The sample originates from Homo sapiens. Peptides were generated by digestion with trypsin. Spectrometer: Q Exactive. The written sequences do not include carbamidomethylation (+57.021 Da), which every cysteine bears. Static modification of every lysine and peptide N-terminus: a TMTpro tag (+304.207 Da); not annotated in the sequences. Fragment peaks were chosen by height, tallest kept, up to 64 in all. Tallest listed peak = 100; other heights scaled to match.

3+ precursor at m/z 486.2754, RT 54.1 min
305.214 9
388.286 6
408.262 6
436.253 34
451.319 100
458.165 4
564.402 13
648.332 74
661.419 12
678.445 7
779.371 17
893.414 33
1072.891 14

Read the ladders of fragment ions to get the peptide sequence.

Precursor m/z 486.2754 at 3+ works out to 1455.804 Da neutral mass.

y series, C-terminal end first, starting from the mass of water plus a proton (19.018):
y1 451.319: +432.301 = K(+304.21)
y2 564.402: +113.083 = L/I
y3 678.445: +114.043 = N
Interval from the last y ion to the full peptide (MH+): 778.37 = an unassigned stretch

b ions: N-terminus first, starting mass one proton (1.007):
b1 436.253: +435.246 = M with the terminal +304.21
b3 648.332: +212.079 = a gap that fits D + P (order open)
b4 779.371: +131.039 = M
b5 893.414: +114.043 = N
Going from the last b ion to the whole peptide (MH+ minus water): 545.39 = a gap that fits K(+304.21) + L/I (order open)

From these steps alone: M(212.079 Da)MNLK. Read L as L or I.

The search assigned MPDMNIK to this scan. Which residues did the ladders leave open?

- PD: calculated 212.080, observed 212.079
Its calculated mass is 1455.807 Da, and the precursor gives 1455.804.

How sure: 0.99
Identified fragments: intact tag = 305.214; a1+ = 408.262; b1+ = 436.253; y1+ = 451.319; y2+ = 564.402; b3+ = 648.332; y3-NH3+ = 661.419; y3+ = 678.445; b4+ = 779.371; b5+ = 893.414